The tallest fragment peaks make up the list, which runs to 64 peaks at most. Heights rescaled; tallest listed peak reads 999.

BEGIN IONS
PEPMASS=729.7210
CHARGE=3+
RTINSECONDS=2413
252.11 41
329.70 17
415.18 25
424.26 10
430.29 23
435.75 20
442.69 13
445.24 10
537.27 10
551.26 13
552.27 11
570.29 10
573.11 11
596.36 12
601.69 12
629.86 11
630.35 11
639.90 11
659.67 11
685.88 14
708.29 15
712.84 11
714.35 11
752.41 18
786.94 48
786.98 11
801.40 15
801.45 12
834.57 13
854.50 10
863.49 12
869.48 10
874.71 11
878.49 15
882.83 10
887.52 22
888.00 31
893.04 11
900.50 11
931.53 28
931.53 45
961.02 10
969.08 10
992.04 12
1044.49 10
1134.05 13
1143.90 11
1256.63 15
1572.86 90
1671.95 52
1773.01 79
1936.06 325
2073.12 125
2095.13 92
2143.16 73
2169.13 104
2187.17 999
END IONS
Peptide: [Carbamidomethyl]-GHYTVGKEIVDLC[Carbamidomethyl]LDRVR (0.25); alternatively GH[Carbamidomethyl]YTVGKEIVDLC[Carbamidomethyl]LDRVR (0.15)
Localization is not certain.
Fragment assignments (first sequence):
m/z 430.29: y3+
m/z 329.70: y5++
m/z 931.53: y7+
m/z 629.86: y10++
m/z 1572.86: y13+
m/z 786.94: y13++
m/z 1671.95: y14+
m/z 1773.01: y15+
m/z 1936.06: y16+
m/z 2073.12: y17+
m/z 252.11: b2+
m/z 415.18: b3+
m/z 1256.63: b11+
m/z 801.40: y6-NH3+
m/z 685.88: y11-NH3++
m/z 878.49: y15-NH3++
m/z 2187.17: precursor+

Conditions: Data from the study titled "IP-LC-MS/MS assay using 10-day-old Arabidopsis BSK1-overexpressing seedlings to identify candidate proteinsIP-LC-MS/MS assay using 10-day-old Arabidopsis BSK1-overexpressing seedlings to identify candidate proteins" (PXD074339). The sample was sourced from Arabidopsis thaliana. Conditions of this sample: material: seedlings; time: 10 days; extract: anti-GFP immunoprecipitation. Digestion enzyme: trypsin. MS instrument: timsTOF Pro | fragmentation: CID.